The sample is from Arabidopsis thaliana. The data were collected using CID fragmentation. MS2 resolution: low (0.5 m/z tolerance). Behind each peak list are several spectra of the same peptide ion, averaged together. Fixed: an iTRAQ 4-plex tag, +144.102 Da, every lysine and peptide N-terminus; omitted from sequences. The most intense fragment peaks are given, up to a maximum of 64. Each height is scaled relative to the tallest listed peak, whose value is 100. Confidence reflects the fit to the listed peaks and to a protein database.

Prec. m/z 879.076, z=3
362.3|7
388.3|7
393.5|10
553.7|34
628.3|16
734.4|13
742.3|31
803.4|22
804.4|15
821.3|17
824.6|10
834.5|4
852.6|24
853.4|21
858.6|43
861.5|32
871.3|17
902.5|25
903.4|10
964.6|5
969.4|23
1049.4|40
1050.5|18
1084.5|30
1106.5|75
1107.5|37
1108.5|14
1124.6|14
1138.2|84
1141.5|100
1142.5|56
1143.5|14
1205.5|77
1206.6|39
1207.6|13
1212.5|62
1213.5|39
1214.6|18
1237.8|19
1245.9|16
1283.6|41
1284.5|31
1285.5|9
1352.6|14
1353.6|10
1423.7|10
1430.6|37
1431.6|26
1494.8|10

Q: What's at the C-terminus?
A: R = arginine.

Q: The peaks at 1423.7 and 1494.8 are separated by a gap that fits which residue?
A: Difference 71.1, in line with alanine (A) (residue mass 71.0).

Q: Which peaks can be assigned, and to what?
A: 742.3 (y5), 969.4 (y7), 1084.5 (y8), 1141.5 (y9), 1212.5 (y10), 1283.6 (y11), 1430.6 (y12), 858.6 (y15(2+)), 734.4 (b6), 821.3 (b7), 1049.4 (b9), 1106.5 (b10), 1205.5 (b11), 1352.6 (b12), 1423.7 (b13), 1494.8 (b14), 1138.2 (b21(2+)), 803.4 (b7-H2O), 902.5 (b8-H2O), 804.4 (b7-H2O 13C), 1050.5 (b9 13C), 1107.5 (b10 13C), 1142.5 (y9 13C), 1206.6 (b11 13C), 1213.5 (y10 13C), 1284.5 (y11 13C), 1353.6 (b12 13C), 1431.6 (y12 13C)

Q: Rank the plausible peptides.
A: EGTSNTSVEGVFAAGDVQDHEWR [almost certain, 99%]

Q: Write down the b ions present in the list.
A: b6, b7, b9, b10, b11, b12, b13, b14 and b21.

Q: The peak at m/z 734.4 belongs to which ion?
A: m/z 734.4 is b6: the first 6 residues (EGTSNT), charge 1+.